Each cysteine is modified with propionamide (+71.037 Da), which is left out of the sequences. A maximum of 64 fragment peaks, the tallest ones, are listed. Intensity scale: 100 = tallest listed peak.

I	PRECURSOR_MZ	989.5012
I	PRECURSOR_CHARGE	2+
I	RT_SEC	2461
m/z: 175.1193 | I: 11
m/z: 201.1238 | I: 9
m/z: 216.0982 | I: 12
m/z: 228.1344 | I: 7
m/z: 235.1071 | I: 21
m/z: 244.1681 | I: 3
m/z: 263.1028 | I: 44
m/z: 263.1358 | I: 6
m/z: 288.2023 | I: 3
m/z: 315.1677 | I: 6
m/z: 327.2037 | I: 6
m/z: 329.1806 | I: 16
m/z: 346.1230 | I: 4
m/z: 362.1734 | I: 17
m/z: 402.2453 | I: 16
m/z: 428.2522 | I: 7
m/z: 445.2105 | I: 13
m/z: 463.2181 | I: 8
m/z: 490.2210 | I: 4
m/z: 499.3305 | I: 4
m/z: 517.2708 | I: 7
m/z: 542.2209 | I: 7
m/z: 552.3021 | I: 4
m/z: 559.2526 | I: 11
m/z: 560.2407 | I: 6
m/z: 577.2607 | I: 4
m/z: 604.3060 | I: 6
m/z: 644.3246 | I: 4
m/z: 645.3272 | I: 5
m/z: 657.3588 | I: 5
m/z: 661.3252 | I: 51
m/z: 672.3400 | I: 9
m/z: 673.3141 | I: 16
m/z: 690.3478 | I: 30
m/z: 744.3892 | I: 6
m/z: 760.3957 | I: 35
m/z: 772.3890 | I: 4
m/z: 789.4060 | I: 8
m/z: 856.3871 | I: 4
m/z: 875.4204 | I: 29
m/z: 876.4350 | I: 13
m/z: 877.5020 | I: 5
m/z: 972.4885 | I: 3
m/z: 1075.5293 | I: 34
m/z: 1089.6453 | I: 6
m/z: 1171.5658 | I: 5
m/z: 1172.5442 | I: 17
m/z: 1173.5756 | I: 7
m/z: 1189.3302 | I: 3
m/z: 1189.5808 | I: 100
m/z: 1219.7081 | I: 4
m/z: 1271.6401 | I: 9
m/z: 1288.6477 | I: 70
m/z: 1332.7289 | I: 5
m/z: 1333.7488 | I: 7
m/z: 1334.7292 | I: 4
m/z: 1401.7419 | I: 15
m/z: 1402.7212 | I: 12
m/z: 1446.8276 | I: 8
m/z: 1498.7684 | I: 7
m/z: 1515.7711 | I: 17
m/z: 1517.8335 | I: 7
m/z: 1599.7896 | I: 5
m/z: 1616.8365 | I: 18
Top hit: DFVTNLVNSLDVGSDNIR
How sure: very high, 99%
Mods: none
Monoisotopic mass: 1976.9803 Da
Cleavages seen: 15 of 17
Protein: Collagen alpha-3(VI) chain (Col6a3, E9PWQ3)
Residues: 659-676
Neutral mass: 1976.988 Da
Explained peaks: y1 (175.12), y2 (288.20), y3 (402.25), y4 (517.27), y5 (604.31), y6 (661.33), y7 (760.40), y8 (875.42), y10 (1075.53), y11 (1189.58), y12 (1288.65), y13 (1401.74), y14 (1515.77), y15 (1616.84), b2 (263.10), b3 (362.17), b4 (463.22), b5 (577.26), b6 (690.35), b7 (789.41), y11-H2O (1171.57), y11-NH3 (1172.54), y14-NH3 (1498.77), y15-NH3 (1599.79), b4-H2O (445.21), b5-H2O (559.25), b5-NH3 (560.24), b6-H2O (672.34), b6-NH3 (673.31), b7-NH3 (772.39), b9-H2O (972.49), a2 (235.11), internal VT (201.12), internal TN (216.10), internal NL (228.13), internal VTN (315.17), internal NLV (327.20), internal TNL (329.18), internal VTNL (428.25)

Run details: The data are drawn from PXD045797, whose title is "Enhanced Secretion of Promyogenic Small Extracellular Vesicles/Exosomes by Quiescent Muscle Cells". Organism: Mus musculus. Experimental condition: strain: C2C12A2 myoblast subclone; material: small extracellular vesicles (exosomes) from culture supernatant; extract: ultracentrifugation exosome pellet, SDS-PAGE in-gel trypsin digest. The protease used was trypsin. Instrument used: Orbitrap Exploris 240. Fragmentation used: HCD.